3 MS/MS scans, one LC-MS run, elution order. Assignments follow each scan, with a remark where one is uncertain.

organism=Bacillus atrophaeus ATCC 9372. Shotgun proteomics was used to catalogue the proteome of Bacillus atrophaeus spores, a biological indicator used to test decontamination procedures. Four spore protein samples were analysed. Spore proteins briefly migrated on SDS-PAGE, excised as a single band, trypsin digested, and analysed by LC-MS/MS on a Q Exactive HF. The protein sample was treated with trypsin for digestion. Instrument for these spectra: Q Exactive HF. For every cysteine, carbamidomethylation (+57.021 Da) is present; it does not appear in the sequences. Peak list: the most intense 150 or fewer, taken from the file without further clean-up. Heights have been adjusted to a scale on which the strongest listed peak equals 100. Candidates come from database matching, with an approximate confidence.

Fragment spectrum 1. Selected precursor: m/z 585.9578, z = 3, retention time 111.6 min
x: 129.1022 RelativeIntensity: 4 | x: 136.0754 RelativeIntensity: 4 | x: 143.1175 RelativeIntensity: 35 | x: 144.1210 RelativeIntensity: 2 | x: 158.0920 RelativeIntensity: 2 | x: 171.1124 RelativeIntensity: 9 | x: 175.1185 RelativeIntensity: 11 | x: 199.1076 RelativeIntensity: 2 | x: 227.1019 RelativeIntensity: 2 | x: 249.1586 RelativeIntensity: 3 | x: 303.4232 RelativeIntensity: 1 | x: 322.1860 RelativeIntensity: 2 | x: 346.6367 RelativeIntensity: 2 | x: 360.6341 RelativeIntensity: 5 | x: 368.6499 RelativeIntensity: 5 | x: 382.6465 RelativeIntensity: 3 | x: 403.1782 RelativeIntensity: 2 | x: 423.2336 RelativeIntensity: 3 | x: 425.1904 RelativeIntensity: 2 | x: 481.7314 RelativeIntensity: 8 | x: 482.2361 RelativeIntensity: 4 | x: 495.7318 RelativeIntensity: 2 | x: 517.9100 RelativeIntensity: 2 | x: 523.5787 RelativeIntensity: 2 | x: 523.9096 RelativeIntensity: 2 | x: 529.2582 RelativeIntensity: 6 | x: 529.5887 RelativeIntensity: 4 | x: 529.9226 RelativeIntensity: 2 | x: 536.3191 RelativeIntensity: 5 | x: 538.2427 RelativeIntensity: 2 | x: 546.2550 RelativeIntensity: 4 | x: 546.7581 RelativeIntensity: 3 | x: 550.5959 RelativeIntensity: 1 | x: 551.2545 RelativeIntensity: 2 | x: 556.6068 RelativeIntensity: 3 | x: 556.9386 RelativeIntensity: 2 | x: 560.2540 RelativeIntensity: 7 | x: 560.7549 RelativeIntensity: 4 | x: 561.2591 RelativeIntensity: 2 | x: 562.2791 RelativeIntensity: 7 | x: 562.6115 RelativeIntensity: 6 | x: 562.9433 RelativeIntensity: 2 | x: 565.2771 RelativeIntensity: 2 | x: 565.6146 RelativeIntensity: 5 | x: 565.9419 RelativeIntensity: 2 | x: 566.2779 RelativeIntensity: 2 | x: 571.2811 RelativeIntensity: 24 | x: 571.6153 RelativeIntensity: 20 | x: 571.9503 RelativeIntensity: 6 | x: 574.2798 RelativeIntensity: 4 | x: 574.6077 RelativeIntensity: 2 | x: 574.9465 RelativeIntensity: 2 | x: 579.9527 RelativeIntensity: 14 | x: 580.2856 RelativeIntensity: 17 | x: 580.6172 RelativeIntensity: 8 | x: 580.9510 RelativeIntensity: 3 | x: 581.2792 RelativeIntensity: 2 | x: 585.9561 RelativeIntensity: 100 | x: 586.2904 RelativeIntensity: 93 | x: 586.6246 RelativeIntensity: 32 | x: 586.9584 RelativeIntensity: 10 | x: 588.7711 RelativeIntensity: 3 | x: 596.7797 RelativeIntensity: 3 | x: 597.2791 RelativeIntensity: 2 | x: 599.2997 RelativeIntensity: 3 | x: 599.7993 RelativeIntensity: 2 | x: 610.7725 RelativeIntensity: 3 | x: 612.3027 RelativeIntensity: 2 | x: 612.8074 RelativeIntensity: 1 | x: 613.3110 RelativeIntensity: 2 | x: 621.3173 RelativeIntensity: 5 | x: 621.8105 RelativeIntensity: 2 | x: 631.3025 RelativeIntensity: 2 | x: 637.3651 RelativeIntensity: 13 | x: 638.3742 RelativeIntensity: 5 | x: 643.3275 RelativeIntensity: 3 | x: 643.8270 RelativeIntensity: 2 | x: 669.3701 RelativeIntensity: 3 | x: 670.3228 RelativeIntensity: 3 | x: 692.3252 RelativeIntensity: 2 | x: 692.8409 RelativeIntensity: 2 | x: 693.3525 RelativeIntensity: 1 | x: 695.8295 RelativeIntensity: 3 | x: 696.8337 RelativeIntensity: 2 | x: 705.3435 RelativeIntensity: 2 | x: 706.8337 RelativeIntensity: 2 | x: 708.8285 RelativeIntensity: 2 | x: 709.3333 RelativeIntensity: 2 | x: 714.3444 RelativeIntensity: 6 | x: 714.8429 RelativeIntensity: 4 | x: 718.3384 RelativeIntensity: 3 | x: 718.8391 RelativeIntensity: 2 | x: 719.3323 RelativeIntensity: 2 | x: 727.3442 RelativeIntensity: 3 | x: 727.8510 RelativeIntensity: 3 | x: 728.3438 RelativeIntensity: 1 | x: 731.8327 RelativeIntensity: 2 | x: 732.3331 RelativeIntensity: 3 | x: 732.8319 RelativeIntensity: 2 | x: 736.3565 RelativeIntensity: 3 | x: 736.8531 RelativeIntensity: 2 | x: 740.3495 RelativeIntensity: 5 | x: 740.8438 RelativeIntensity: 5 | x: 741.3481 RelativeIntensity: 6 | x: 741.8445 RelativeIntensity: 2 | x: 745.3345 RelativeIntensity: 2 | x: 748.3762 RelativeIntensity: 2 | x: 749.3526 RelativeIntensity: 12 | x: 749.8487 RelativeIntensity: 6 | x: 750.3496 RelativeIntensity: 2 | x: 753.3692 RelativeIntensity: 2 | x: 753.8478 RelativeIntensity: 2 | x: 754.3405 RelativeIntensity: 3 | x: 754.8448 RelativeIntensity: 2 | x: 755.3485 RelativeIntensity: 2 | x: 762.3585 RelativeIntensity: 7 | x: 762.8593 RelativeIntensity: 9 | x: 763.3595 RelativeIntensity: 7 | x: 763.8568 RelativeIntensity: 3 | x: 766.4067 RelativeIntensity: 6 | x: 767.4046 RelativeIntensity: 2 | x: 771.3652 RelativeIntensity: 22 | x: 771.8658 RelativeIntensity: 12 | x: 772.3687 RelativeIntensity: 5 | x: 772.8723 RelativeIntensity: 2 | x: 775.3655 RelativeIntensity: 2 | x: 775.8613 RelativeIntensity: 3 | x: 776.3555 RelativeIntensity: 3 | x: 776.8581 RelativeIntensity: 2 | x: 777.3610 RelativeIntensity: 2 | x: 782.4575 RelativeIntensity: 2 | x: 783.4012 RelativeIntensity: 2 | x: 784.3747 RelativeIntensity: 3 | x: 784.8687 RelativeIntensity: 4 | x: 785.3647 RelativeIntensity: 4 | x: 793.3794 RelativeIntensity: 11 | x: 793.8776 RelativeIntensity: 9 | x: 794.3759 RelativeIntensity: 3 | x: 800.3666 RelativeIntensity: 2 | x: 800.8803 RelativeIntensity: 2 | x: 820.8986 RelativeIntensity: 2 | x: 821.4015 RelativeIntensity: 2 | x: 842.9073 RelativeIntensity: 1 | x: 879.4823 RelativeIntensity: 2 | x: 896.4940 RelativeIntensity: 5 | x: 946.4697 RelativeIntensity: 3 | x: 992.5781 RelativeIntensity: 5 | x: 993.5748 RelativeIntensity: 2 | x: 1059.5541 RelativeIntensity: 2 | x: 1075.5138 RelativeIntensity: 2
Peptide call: AVNGEGPTLIETLTFR + a calcium ion in place of two protons (+37.947 Da) (site open)
How sure: 0.90
Assigned peaks: {"143.12": "a(2)", "144.12": "a(2) M+1", "158.09": "y(1)-NH3", "171.11": "b(2)", "175.12": "y(1)", "322.19": "y(2)", "423.23": "y(3)", "529.26": "y(14)+++", "529.59": "y(14)+++ M+1", "529.92": "y(14)+++ M+2", "536.32": "y(4)", "562.28": "y(15)+++", "562.61": "y(15)+++ M+1", "562.94": "y(15)+++ M+2", "579.95": "parent-H2O+++", "580.29": "parent-H2O+++ M+1", "580.62": "parent-H2O+++ M+2", "580.95": "parent-H2O+++ M+3", "585.96": "parent+++", "586.29": "parent+++ M+1", "586.62": "parent+++ M+2", "586.96": "parent+++ M+3", "637.37": "y(5)", "638.37": "y(5) M+1", "727.34": "y(13)-H2O++", "727.85": "y(13)-H2O++ M+1", "736.36": "y(13)++", "736.85": "y(13)++ M+1", "766.41": "y(6)", "767.40": "y(6) M+1", "784.37": "y(14)-H2O++", "784.87": "y(14)-NH3++", "785.36": "y(14)-NH3++ M+1", "793.38": "y(14)++", "793.88": "y(14)++ M+1", "794.38": "y(14)++ M+2", "842.91": "y(15)++", "992.58": "y(8)", "993.57": "y(8) M+1"}

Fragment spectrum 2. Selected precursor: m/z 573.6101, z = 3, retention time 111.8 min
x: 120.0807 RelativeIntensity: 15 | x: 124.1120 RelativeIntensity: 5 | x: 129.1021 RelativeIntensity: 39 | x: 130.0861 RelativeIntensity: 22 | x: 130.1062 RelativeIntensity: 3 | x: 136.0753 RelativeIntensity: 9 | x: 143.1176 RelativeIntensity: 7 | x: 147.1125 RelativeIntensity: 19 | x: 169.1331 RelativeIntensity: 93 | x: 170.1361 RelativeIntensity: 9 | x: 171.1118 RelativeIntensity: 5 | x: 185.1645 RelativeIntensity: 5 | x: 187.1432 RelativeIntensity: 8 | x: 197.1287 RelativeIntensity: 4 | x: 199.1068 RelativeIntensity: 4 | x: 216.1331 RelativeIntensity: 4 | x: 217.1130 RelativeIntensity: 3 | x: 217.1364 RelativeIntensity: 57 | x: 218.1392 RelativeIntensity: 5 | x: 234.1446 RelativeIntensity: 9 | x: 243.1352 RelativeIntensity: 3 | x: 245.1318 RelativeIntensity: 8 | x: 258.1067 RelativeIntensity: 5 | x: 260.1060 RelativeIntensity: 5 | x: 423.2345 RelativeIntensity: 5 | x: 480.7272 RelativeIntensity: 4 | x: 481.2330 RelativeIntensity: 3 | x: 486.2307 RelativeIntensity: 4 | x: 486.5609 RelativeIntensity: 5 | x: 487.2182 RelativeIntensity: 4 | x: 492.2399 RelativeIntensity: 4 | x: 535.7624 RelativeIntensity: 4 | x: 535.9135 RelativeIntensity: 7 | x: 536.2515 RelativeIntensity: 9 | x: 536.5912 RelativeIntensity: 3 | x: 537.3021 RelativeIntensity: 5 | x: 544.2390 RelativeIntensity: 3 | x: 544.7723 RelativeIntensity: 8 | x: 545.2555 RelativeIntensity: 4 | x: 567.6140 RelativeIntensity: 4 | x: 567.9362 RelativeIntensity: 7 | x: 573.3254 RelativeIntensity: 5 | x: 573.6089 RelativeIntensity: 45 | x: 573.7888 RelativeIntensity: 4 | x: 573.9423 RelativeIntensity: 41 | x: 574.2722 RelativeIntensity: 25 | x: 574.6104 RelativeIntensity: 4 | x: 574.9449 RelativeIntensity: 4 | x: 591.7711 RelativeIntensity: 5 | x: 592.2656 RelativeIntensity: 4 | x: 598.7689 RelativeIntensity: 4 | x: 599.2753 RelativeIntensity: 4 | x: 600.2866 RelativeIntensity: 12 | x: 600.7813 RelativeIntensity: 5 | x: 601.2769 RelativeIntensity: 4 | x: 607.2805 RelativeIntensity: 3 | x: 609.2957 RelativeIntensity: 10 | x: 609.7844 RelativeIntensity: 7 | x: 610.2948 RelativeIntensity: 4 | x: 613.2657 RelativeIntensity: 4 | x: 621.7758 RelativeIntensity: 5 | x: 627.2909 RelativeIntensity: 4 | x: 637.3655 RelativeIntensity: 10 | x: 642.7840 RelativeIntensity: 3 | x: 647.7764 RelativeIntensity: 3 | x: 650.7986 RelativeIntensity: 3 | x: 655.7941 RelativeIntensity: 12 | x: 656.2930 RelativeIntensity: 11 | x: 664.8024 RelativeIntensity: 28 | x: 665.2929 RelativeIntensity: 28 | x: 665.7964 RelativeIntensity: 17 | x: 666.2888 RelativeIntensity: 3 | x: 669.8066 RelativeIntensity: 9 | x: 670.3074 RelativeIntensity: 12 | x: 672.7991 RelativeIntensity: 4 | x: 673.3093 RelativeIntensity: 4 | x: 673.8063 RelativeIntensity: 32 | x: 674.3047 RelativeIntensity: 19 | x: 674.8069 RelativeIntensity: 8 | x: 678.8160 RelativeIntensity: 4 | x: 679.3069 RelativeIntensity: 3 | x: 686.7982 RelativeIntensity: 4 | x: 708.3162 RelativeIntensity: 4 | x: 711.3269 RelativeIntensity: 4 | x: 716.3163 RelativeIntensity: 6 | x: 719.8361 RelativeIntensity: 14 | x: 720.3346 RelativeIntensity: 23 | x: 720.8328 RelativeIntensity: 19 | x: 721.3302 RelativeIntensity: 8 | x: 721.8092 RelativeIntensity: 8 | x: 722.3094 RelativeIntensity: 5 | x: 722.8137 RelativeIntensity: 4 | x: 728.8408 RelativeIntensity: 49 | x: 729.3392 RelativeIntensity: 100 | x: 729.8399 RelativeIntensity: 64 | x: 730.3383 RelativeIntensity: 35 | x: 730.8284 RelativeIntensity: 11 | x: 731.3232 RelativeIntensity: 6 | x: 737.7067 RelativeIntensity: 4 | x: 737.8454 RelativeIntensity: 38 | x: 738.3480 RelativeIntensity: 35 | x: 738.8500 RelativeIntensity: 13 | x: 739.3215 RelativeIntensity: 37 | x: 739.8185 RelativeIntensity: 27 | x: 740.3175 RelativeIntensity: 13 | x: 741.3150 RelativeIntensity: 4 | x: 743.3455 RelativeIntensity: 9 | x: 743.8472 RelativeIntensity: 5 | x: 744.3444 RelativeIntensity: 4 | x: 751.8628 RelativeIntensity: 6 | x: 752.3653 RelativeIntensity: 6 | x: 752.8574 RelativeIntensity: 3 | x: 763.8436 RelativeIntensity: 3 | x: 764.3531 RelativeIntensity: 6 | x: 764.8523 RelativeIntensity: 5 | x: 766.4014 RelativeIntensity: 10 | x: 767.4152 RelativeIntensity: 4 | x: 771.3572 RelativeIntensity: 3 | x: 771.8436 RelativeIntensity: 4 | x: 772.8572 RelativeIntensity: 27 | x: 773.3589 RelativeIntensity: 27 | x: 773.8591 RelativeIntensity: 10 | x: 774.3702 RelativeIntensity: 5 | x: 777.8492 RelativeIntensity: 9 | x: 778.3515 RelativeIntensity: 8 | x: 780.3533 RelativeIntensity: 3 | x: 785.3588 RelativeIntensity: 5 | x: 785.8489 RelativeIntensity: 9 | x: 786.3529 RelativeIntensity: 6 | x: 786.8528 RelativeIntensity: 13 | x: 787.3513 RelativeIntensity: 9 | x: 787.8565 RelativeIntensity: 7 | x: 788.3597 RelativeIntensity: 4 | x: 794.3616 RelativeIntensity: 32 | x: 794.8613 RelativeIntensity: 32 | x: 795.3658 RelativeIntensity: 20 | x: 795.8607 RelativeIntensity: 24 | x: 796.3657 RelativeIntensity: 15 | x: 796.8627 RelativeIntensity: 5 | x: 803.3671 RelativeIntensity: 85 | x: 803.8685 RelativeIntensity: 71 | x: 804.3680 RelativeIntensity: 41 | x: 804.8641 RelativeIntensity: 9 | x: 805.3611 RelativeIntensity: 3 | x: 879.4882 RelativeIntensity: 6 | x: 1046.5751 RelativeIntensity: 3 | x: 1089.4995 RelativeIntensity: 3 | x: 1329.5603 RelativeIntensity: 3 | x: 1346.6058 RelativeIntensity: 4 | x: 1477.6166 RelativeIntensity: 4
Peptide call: none found

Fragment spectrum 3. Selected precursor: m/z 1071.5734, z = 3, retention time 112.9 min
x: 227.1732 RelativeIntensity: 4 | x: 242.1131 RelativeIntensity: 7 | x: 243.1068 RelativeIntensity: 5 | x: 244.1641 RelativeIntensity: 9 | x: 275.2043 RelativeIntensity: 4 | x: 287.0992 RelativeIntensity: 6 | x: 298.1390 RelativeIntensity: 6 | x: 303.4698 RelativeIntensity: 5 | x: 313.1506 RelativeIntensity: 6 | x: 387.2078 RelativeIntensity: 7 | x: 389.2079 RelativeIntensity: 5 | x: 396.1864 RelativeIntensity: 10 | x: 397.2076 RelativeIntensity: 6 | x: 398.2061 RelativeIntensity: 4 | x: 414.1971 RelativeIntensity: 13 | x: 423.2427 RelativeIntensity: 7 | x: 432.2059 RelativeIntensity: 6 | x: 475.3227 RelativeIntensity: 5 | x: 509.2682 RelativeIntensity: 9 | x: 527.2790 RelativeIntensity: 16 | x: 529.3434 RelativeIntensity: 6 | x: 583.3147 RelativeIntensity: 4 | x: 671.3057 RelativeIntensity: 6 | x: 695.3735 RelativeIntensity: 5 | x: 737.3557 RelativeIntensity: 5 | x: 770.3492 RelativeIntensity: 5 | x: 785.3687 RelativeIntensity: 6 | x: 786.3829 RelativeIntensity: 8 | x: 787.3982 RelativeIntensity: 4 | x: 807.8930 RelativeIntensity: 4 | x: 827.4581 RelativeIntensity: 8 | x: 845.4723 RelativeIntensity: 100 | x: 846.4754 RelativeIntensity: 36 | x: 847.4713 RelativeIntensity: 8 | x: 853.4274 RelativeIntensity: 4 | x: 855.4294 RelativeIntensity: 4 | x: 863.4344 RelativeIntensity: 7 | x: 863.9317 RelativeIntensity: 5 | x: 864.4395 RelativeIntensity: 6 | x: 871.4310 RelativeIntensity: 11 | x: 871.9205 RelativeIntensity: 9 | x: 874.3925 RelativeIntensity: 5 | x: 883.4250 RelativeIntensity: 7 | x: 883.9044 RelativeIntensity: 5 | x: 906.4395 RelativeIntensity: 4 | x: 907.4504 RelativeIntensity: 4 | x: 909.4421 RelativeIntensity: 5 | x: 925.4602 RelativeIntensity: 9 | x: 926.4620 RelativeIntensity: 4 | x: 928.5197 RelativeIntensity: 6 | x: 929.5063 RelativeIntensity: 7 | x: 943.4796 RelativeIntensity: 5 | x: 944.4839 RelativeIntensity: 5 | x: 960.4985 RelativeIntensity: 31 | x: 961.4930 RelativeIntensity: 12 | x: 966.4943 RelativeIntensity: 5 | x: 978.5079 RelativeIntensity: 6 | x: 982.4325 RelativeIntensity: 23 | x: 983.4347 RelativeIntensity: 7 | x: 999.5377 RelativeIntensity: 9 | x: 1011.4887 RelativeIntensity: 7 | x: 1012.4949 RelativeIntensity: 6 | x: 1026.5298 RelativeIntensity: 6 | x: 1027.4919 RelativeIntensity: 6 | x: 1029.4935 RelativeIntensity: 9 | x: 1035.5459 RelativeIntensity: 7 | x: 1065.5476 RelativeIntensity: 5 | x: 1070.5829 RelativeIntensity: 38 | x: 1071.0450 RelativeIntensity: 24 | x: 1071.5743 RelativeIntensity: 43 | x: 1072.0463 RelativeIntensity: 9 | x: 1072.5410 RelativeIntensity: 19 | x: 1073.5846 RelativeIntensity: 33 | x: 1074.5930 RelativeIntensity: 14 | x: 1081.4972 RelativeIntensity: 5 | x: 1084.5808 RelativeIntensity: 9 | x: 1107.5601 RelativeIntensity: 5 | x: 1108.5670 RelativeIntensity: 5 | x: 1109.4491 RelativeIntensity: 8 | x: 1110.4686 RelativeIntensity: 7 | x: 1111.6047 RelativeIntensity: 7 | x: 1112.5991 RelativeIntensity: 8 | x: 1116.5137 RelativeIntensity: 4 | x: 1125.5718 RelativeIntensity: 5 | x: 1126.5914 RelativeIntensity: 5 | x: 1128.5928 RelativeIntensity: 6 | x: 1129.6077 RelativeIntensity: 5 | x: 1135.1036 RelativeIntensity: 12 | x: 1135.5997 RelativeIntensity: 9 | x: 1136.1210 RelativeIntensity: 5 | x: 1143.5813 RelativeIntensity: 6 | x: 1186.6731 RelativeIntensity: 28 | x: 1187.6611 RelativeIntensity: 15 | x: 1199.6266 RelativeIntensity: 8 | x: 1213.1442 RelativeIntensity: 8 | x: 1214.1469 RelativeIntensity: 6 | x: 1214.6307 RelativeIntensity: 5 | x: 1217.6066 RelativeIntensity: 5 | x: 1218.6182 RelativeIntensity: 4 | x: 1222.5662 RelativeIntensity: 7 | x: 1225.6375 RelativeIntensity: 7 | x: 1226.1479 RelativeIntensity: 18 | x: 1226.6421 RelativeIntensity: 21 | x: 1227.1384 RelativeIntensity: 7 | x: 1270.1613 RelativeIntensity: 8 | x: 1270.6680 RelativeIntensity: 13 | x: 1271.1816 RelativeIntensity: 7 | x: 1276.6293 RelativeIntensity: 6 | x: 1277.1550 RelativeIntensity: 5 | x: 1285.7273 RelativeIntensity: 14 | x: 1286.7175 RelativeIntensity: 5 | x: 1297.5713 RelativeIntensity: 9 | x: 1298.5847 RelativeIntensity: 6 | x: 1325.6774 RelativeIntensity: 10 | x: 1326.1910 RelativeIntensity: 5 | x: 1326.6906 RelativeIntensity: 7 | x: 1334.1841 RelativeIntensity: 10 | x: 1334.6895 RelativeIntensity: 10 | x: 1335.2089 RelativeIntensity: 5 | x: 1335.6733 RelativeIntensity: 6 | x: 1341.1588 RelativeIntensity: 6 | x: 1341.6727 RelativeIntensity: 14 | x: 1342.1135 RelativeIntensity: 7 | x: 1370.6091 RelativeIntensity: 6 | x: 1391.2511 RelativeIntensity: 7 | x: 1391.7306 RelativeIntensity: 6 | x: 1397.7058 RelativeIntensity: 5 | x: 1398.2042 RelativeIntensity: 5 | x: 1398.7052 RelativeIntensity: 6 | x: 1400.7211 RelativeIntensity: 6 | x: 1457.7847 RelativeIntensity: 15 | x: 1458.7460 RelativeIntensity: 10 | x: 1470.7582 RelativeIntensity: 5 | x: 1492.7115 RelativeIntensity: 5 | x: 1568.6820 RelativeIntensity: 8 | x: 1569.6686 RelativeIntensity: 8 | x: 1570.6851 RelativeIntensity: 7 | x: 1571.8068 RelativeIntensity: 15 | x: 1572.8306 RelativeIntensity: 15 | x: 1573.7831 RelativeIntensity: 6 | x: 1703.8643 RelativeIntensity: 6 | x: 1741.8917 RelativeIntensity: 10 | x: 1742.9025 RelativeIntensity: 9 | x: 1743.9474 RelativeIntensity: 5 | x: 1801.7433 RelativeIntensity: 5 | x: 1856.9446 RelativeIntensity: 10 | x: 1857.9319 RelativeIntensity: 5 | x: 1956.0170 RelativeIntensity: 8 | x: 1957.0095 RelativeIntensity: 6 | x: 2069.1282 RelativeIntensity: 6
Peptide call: TATGTIQNGVTVIVDGINGDVIIDPSADTVKK via the M+1 peak
How sure: 0.99
Assigned peaks: {"227.17": "int(II)", "243.11": "int(QN)", "275.20": "y(2)", "287.10": "int(NGD)", "313.15": "b(4)-H2O", "414.20": "b(5)-H2O", "423.24": "y(8)++", "432.21": "b(5)", "475.32": "y(4)", "527.28": "b(6)-H2O", "770.35": "b(8)-NH3", "787.40": "b(8)", "827.46": "y(8)-H2O", "845.47": "y(8)", "846.48": "y(8) M+1", "847.47": "y(8) M+2", "925.46": "b(10)-H2O", "926.46": "b(10)-H2O M+1", "943.48": "b(10)", "944.48": "b(10) M+1", "960.50": "y(9)", "978.51": "y(19)++", "1026.53": "b(11)-H2O", "1027.49": "b(11)-NH3", "1065.55": "parent-NH3+++", "1073.58": "y(10)", "1074.59": "y(10) M+1", "1084.58": "y(21)++", "1125.57": "b(12)-H2O", "1126.59": "b(12)-NH3", "1135.10": "y(22)++", "1135.60": "y(22)++ M+1", "1143.58": "b(12)", "1186.67": "y(11)", "1213.14": "y(24)++", "1270.16": "y(25)++", "1270.67": "y(25)++ M+1", "1285.73": "y(12)", "1325.68": "y(26)-NH3++", "1334.18": "y(26)++", "1334.69": "y(26)++ M+1", "1457.78": "y(14)", "1470.76": "b(15)", "1571.81": "y(15)", "1741.89": "y(17)", "1742.90": "y(17) M+1", "1856.94": "y(18)", "1956.02": "y(19)", "1957.01": "y(19) M+1", "2069.13": "y(20)"}